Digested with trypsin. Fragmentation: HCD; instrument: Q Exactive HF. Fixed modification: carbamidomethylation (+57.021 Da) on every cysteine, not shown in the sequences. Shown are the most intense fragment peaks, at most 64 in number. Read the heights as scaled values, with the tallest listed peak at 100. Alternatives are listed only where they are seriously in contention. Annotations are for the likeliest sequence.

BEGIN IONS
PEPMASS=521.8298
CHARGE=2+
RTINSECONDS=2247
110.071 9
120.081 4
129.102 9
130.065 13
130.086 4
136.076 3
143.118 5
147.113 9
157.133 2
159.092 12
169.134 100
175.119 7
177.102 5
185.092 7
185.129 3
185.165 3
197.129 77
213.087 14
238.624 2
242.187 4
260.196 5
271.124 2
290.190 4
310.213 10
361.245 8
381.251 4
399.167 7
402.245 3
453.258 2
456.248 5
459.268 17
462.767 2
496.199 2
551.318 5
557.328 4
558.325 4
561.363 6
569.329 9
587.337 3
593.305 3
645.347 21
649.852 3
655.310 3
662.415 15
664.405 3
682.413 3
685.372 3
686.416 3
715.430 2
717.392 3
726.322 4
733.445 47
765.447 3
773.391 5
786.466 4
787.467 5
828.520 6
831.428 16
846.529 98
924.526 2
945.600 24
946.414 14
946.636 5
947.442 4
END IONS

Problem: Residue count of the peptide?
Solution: 10 residues long.

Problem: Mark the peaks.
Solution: {"147.113": "y(1) +K", "260.196": "y(2) +I", "361.245": "y(3) +T", "561.363": "y(5) +SL", "662.415": "y(6) +T", "733.445": "y(7) +A", "846.529": "y(8) +I", "945.600": "y(9) +V", "197.129": "b(2) +PV", "310.213": "b(3) +I", "381.251": "b(4) +A", "569.329": "b(6) +TS", "682.413": "b(7) +L", "129.102": "y(1)-H2O", "130.086": "y(1)-NH3", "242.187": "y(2)-H2O", "715.430": "y(7)-H2O", "828.520": "y(8)-H2O", "551.318": "b(6)-H2O", "664.405": "b(7)-H2O", "765.447": "b(8)-H2O", "169.134": "a(2)", "157.133": "internal IA-CO", "185.129": "internal IA"}

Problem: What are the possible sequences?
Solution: {"PVIATSLTIK": "very strong, 99%"}